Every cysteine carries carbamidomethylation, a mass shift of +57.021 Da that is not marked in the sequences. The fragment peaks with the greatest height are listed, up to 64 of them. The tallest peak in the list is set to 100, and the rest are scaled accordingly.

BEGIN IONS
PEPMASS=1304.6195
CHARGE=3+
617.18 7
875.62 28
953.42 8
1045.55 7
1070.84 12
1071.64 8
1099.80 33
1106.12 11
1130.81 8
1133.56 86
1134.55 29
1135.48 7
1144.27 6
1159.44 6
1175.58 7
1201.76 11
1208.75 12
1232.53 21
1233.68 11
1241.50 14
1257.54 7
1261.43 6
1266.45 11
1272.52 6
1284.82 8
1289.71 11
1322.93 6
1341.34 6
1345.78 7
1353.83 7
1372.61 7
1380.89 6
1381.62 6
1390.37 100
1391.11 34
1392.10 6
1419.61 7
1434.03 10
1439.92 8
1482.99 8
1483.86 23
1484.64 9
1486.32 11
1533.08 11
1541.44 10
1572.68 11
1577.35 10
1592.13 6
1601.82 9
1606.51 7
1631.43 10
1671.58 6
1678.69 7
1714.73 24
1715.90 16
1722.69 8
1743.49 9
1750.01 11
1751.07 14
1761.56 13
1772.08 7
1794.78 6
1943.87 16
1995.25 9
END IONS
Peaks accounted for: 875.62 -> y16++, 1070.84 -> y19++, 1099.80 -> y20++, 1130.81 -> b22++, 1133.56 -> y10, 1134.55 -> y10 isotope, 1201.76 -> y22++, 1232.53 -> y11, 1233.68 -> y11 isotope, 1266.45 -> y23++, 1345.78 -> y12, 1381.62 -> b14, 1390.37 -> b27++, 1391.11 -> y25++, 1577.35 -> b30++, 1714.73 -> b17, 1715.90 -> b17 isotope, 1750.01 -> y16, 1751.07 -> y16 isotope
Assignment: TLAAISSSTDPSSYEGFGPYMPGYSLVPYNDLAALEK
Estimated confidence: 90%
PTMs: none
Chemical formula: C177H263N39O59S
Monoisotopic mass: 3910.8499 Da
Precursor mass error: -3.4 ppm
Bond coverage: 11 of 36
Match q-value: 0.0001
Order not fixed by the main ion series: T1-S12, S13-Y14, G16-F17, P19-M21, G23-S25, P28-N30, D31-K37

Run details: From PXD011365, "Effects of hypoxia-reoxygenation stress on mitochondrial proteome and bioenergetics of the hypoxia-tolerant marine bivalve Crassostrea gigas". The origin of the sample is Magallana gigas. Recorded for this sample: material: gill mitochondria; extract: phosphoprotein-enriched mitochondrial proteins. Protease used: trypsin. Fragment masses are of low resolution, good to about 0.5 m/z.